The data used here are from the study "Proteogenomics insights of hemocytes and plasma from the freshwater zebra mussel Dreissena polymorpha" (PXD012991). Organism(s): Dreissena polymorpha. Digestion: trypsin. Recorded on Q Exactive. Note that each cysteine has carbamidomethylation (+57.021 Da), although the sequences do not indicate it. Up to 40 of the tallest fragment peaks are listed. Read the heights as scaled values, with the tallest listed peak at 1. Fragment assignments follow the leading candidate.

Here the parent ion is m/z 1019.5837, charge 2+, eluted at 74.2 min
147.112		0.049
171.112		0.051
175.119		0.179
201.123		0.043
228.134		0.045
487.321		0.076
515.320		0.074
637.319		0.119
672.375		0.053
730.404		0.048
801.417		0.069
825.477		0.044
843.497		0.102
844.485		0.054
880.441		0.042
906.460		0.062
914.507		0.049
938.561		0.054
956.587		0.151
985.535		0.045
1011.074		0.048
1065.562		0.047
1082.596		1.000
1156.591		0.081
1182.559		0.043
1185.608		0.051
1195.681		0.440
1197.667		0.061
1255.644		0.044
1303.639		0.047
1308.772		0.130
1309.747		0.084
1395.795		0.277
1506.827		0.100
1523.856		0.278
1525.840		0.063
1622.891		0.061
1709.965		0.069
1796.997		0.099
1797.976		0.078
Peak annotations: 175.119 y1 +R, 672.375 y6, 801.417 y7 +E, 914.507 y8 +L, 985.535 y9 +A, 1082.596 y10 +P, 1195.681 y11 +L, 1308.772 y12 +I, 1395.795 y13 +S, 1523.856 y14 +Q, 1622.891 y15 +V, 1709.965 y16 +S, 1796.997 y17 +S, 515.320 b5, 730.404 b7 +QS, 843.497 b8 +I, 956.587 b9 +L, 1065.562 y10-NH3, 1506.827 y14-NH3, 825.477 b8-H2O, 938.561 b9-H2O, 487.321 a5, 1011.074 p-NH3++, 201.123 int IS, 228.134 int VQ
ID: KISSVQSILPALELANQAR [99%]
Modifications: none
Calculated monoisotopic mass: 2037.1582 Da
Precursor error: -2.6 ppm
Matched intensity: 79%
Bond coverage: 13 of 18
From protein: Heat shock protein 60 (DPMN_062056, A0A9D4HIY9)
Organism: Dreissena polymorpha
Neutral mass: 2037.153 Da